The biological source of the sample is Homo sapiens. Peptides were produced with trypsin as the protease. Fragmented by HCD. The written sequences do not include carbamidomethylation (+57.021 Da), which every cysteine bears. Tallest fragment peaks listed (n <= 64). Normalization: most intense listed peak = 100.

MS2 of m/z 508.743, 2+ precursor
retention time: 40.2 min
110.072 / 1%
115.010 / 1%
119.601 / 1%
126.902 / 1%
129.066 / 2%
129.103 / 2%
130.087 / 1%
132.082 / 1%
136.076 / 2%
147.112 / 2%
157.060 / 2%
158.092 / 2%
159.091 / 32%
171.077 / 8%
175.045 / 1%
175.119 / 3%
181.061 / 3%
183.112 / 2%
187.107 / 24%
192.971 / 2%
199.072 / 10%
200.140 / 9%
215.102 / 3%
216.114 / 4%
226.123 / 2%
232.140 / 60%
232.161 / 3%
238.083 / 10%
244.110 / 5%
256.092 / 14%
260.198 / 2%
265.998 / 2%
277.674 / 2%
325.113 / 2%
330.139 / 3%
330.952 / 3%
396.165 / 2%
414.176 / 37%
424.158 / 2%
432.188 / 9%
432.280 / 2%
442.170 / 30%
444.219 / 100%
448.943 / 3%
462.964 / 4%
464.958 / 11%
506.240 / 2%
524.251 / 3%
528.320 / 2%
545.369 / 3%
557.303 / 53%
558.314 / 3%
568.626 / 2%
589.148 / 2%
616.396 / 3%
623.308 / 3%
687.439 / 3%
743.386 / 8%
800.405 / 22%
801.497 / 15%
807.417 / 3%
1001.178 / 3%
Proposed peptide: [Acetyl]-SSGWIPDGR
Conf.: 0.99
Molecular formula: C44H65N13O15 | Protein match: Sodium channel modifier 1 (SCNM1, Q9BWG6) | Order not shown by the fragments: S1-S2, P6-D7
Peaks accounted for: 175.119 y1, 232.140 y2, 444.219 y4, 557.303 y5, 743.386 y6, 800.405 y7, 158.092 y1-NH3, 330.139 y3-NH3, 199.072 b2-H2O, 256.092 b3-H2O, 442.170 b4-H2O, 216.114 GW-CO internal, 244.110 GW internal, 159.091 immonium W